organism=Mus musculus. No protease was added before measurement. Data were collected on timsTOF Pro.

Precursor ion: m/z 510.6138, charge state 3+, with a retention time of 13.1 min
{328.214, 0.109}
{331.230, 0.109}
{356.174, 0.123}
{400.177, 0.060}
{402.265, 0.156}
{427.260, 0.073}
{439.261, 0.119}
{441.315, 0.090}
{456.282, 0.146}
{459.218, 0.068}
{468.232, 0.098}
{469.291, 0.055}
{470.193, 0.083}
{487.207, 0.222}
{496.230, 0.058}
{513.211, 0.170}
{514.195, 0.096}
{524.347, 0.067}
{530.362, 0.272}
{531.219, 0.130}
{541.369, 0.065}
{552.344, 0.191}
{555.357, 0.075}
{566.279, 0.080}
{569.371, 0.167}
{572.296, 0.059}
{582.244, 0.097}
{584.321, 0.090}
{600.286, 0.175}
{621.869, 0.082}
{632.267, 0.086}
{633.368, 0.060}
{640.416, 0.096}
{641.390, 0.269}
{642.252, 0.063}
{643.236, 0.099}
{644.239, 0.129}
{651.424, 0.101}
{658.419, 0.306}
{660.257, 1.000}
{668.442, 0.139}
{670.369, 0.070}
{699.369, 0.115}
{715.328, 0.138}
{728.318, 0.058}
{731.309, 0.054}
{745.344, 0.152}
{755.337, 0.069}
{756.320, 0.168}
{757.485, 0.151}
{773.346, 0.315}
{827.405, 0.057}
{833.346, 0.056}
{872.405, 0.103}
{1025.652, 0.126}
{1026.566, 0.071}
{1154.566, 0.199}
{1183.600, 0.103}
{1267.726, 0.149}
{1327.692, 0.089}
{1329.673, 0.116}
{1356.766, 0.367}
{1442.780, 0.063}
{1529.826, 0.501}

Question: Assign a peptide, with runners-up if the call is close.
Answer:
- (ac)-MDKNELVQKAKLA | 99%

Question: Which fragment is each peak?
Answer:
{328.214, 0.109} unassigned
{331.230, 0.109} y3
{356.174, 0.123} unassigned
{400.177, 0.060} unassigned
{402.265, 0.156} y4
{427.260, 0.073} int(VQKA)
{439.261, 0.119} unassigned
{441.315, 0.090} int(KAKL)
{456.282, 0.146} unassigned
{459.218, 0.068} unassigned
{468.232, 0.098} unassigned
{469.291, 0.055} unassigned
{470.193, 0.083} unassigned
{487.207, 0.222} int(DKNE)
{496.230, 0.058} unassigned
{513.211, 0.170} b4-H2O
{514.195, 0.096} b4-NH3
{524.347, 0.067} unassigned
{530.362, 0.272} y5
{531.219, 0.130} b4
{541.369, 0.065} unassigned
{552.344, 0.191} unassigned
{555.357, 0.075} unassigned
{566.279, 0.080} unassigned
{569.371, 0.167} unassigned
{572.296, 0.059} unassigned
{582.244, 0.097} unassigned
{584.321, 0.090} unassigned
{600.286, 0.175} unassigned
{621.869, 0.082} unassigned
{632.267, 0.086} a5
{633.368, 0.060} unassigned
{640.416, 0.096} unassigned
{641.390, 0.269} y6-NH3
{642.252, 0.063} b5-H2O
{643.236, 0.099} b5-NH3
{644.239, 0.129} unassigned
{651.424, 0.101} unassigned
{658.419, 0.306} y6
{660.257, 1.000} b5
{668.442, 0.139} unassigned
{670.369, 0.070} y12-NH3^2+
{699.369, 0.115} unassigned
{715.328, 0.138} unassigned
{728.318, 0.058} unassigned
{731.309, 0.054} unassigned
{745.344, 0.152} a6
{755.337, 0.069} b6-H2O
{756.320, 0.168} b6-NH3
{757.485, 0.151} y7
{773.346, 0.315} b6
{827.405, 0.057} unassigned
{833.346, 0.056} unassigned
{872.405, 0.103} b7
{1025.652, 0.126} unassigned
{1026.566, 0.071} unassigned
{1154.566, 0.199} unassigned
{1183.600, 0.103} unassigned
{1267.726, 0.149} unassigned
{1327.692, 0.089} b11
{1329.673, 0.116} unassigned
{1356.766, 0.367} y12
{1442.780, 0.063} unassigned
{1529.826, 0.501} p

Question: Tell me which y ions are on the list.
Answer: y3, y4, y5, y6, y7 and y12.